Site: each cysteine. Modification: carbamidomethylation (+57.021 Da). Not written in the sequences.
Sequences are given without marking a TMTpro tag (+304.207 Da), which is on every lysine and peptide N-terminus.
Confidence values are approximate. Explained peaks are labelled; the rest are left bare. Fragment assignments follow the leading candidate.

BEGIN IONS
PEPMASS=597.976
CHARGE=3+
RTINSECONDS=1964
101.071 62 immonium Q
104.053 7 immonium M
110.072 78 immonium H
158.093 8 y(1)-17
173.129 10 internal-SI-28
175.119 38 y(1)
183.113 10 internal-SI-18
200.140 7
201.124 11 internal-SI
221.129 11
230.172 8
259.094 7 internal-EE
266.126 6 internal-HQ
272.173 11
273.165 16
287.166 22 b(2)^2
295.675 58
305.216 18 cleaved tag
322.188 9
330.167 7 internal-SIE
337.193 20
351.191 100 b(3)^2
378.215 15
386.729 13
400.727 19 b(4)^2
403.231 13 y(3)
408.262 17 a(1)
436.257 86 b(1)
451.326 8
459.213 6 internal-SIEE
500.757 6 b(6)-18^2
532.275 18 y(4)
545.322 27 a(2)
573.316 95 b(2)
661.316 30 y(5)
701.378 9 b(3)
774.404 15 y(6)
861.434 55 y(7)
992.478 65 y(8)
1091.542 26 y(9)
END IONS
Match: MHQVMSIEEVER (prob. 99%)
Modified residues: only the fixed ones
Elemental formula: C69[13C]7H127N19[15N]2O24S2
Theoretical neutral mass: 1790.8980 Da
Matched intensity: 83%
Bonds covered: 10 of 11
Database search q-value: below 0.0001
Protein's organism: Mus musculus
Residues whose order the peaks leave open: V10-E11

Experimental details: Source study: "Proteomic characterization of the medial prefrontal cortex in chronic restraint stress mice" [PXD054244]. Source organism: Mus musculus. Experimental condition: material: medial prefrontal cortex. Peptides were produced with trypsin as the protease. The instrument used was Orbitrap Fusion Lumos.